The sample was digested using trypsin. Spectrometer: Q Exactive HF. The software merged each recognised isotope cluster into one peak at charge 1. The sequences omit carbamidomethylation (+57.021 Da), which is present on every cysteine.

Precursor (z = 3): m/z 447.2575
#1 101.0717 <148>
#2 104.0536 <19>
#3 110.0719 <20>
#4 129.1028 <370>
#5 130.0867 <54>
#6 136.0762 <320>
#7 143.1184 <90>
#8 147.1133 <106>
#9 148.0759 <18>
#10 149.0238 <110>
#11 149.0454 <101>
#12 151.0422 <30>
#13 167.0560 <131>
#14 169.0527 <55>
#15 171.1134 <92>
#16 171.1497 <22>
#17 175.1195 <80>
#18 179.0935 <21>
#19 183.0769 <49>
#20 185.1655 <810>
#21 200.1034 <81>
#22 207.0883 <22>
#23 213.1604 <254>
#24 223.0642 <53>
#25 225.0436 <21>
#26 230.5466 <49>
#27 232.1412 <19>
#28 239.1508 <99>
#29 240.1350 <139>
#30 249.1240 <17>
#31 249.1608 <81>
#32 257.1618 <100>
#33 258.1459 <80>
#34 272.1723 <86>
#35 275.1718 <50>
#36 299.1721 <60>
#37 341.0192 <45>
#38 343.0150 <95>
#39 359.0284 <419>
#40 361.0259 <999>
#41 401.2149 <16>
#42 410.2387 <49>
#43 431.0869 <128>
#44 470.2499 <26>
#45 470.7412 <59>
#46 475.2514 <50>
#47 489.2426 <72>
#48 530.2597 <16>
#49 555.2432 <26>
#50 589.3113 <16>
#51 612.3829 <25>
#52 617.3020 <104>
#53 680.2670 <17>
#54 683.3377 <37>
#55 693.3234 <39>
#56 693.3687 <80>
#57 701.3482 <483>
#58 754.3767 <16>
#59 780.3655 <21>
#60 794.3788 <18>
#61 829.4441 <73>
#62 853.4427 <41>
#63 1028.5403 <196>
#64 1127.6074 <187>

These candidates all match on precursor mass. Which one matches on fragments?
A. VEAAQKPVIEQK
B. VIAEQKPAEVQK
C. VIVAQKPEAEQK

Option C.

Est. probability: 0.99
Fragment assignments: 147.1133: y1 +K, 275.1718: y2 +Q, 475.2514: y4 +AE, 701.3482: y6 +PE, 829.4441: y7 +K, 1028.5403: y9 +AQ, 1127.6074: y10 +V, 213.1604: b2 +VI, 129.1028: y1-H2O, 130.0867: y1-NH3, 257.1618: y2-H2O, 258.1459: y2-NH3, 683.3377: y6-H2O, 470.2499: y8-H2O²⁺, 470.7412: y8-NH3²⁺, 185.1655: a2, 299.1721: int VAQ, 555.2432: int PEAEQ, 101.0717: Q immonium